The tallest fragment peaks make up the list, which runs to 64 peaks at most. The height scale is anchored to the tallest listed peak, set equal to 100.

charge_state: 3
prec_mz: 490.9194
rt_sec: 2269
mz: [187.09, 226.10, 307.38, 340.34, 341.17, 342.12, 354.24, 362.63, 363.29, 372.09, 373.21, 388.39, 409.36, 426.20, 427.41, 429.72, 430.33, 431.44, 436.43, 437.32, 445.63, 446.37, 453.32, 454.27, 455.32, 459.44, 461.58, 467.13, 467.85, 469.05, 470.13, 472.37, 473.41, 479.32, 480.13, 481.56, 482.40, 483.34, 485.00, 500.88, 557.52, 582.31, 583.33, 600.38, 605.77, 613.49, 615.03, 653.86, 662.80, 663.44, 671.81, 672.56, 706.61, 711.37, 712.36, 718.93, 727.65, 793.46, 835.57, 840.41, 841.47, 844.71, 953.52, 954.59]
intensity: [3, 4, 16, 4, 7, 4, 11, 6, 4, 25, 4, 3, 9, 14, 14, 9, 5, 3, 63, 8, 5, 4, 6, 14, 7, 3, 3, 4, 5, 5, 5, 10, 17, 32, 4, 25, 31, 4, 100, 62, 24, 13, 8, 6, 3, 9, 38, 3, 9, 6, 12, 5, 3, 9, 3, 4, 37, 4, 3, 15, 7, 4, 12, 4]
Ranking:
1) QNDLEEEIKGPAK [near certain]
Modifications: none
Chemical formula: C62H103N17O24
Mass error: +0.1 ppm
Bonds covered: 6 of 12
From protein: Glycine--tRNA ligase beta subunit (glyS, Q182B8)
Protein positions: 64-76
Stretches of unproven order: I8-K13
Assignments:
m/z 226.10: b(2)-NH3
m/z 307.38: y(6)²⁺
m/z 341.17: b(3)-NH3
m/z 354.24: y(4)-H2O
m/z 429.72: b(7)²⁺
m/z 436.43: y(8)²⁺
m/z 454.27: b(4)-NH3
m/z 482.40: y(5)-H2O
m/z 485.00: precursor-H2O³⁺
m/z 500.88: y(9)²⁺
m/z 557.52: y(10)²⁺
m/z 582.31: b(5)-H2O
m/z 600.38: b(5)
m/z 613.49: y(6)
m/z 615.03: y(11)²⁺
m/z 662.80: b(12)²⁺ or y(12)-H2O²⁺
m/z 671.81: y(12)²⁺
m/z 711.37: b(6)-H2O
m/z 712.36: b(6)-H2O M+1
m/z 840.41: b(7)-H2O
m/z 841.47: b(7)-H2O M+1
m/z 953.52: b(8)-H2O
m/z 954.59: b(8)-H2O M+1

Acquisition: Sample source (organism): Clostridioides difficile 630. The study establishes 15N metabolic labeling for relative protein quantification in Clostridioides difficile 630Δerm. Cytosolic proteomes of cells grown in complex medium (BHI) and two minimal media (CDMM, CDCM), harvested in late exponential and early stationary phase in biological triplicates, were spiked with a 15N-labelled heavy standard and compared with label-free quantification (NSAF, LFQ). Sample details: strain: 630Δerm; material: cells; extract: cytosolic protein fraction; medium: brain heart infusion (BHI) complex medium; time: early stationary phase; internal standard: 15N-labelled cells grown on 15N-CDCM. Digestion enzyme: trypsin. Mass spectrometer: LTQ Orbitrap Velos. Fragmentation method: CID. Fragment tolerance: 0.5 m/z.